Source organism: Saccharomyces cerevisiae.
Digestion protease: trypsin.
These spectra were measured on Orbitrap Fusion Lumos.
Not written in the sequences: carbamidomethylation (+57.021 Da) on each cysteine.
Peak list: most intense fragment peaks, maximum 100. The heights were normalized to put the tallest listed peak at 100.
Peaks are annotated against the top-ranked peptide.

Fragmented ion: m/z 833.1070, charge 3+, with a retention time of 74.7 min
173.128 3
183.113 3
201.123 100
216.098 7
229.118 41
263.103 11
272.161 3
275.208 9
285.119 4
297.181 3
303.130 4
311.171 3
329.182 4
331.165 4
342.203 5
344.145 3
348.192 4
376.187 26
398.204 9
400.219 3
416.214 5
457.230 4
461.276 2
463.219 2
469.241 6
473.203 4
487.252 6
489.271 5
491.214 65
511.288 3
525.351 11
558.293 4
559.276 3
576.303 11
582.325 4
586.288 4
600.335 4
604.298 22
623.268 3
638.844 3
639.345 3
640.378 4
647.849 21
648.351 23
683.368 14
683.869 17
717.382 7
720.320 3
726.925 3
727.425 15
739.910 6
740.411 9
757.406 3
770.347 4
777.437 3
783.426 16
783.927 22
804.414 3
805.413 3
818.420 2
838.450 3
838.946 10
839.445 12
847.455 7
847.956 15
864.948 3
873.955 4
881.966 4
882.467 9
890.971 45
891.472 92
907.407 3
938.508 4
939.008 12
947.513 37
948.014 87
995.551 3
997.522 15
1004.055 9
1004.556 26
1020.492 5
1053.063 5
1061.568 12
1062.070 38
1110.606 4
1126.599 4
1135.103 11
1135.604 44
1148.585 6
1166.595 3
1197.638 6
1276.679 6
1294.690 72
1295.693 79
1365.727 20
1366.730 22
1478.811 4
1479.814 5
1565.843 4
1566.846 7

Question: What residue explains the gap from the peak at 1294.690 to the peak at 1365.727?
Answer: The distance between the peaks is 71.037, which fits the residue mass of alanine (A), 71.037.

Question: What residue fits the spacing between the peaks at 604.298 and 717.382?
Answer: Observed difference: 113.084. Matching residue: leucine or isoleucine (L/I). Residue mass: 113.084.

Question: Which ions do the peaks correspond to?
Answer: 275.208 = y2 +KK; 525.351 = y4 +HI; 640.378 = y5 +D; 777.437 = y6 +H; 997.522 = y8 +YG; 1110.606 = y9 +I; 1197.638 = y10 +S; 1294.690 = y11 +P; 647.849 = y11 2+; 1365.727 = y12 +A; 683.368 = y12 2+; 1478.811 = y13 +L; 739.910 = y13 2+; 1565.843 = y14 +S; 783.426 = y14 2+; 847.455 = y15 2+ +Q; 890.971 = y16 2+ +S; 947.513 = y17 2+ +L; 1004.055 = y18 2+ +I; 1061.568 = y19 2+ +D; 1135.103 = y20 2+ +F; 229.118 = b2 +DI; 376.187 = b3 +F; 491.214 = b4 +D; 604.298 = b5 +I; 717.382 = b6 +L; 804.414 = b7 +S; 1276.679 = y11-H2O; 638.844 = y11-H2O 2+; 838.450 = y15-H2O 2+; 838.946 = y15-NH3 2+; 881.966 = y16-H2O 2+; 938.508 = y17-H2O 2+; 939.008 = y17-NH3 2+; 995.551 = y18-NH3 2+; 1053.063 = y19-NH3 2+; 1126.599 = y20-NH3 2+; 473.203 = b4-H2O; 586.288 = b5-H2O; 201.123 = a2; 348.192 = a3; 463.219 = a4; 576.303 = a5; 216.098 = SQ internal; 263.103 = FD internal; 272.161 = SLA internal; 285.119 = SQS-H2O internal; 303.130 = SQS internal; 311.171 = LSQ-H2O internal; 329.182 = LSQ internal; 342.203 = DIL internal; 400.219 = QSLA internal; 416.214 = LSQS internal; 489.271 = IFDI internal; 639.345 = y11-H2O 2+ M+1; 648.351 = y11 2+ M+1; 683.869 = y12 2+ M+1; 740.411 = y13 2+ M+1; 783.927 = y14 2+ M+1; 839.445 = y15-NH3 2+ M+1; 882.467 = y16-H2O 2+ M+1; 891.472 = y16 2+ M+1; 1295.693 = y11 M+1; 1366.730 = y12 M+1; 1479.814 = y13 M+1; 1566.846 = y14 M+1

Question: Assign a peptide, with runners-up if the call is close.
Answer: DIFDILSQSLAPSIYGHDHIKK
How sure: confident
Lower-ranked matches: none

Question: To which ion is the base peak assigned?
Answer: The peak at m/z 201.123 is assigned to a2, which represents the first 2 residues (DI), charge 1+, minus CO.

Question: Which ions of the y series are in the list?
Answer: y2, y4, y5, y6, y8, y9, y10, y11, y12, y13, y14, y15, y16, y17, y18, y19 and y20.